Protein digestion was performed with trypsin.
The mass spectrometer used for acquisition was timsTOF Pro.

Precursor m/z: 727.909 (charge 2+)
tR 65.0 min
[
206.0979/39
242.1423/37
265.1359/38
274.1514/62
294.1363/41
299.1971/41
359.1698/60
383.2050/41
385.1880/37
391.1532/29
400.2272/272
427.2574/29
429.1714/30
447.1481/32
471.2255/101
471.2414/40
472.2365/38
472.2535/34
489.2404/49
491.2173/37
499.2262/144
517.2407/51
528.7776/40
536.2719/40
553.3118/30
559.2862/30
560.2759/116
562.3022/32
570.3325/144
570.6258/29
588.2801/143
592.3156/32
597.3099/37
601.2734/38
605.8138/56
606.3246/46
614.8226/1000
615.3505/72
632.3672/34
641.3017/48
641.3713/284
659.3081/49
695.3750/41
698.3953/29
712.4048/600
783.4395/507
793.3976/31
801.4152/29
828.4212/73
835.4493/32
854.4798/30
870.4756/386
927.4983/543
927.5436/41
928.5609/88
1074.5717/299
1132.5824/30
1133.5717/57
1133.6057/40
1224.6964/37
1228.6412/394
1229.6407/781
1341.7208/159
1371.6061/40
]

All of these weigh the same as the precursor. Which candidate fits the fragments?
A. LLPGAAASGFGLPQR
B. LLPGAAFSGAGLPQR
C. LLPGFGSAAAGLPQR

Answer: C, LLPGFGSAAAGLPQR. b and y ions that find a matching peak: 6 for A, 8 for B and 11 for C.

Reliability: confident, 99%
Interpreted peaks: 359.1698: int. PGFG; 383.2050: y3-NH3; 400.2272: y3; 517.2407: int. PGFGSA; 528.7776: y11-H2O²⁺; 553.3118: y5-NH3; 570.3325: y5; 605.8138: y13-H2O²⁺; 614.8226: y13²⁺; 641.3713: y6; 695.3750: y7-NH3; 712.4048: y7; 783.4395: y8; 870.4756: y9; 927.4983: y10; 1074.5717: y11; 1228.6412: y13; 1341.7208: y14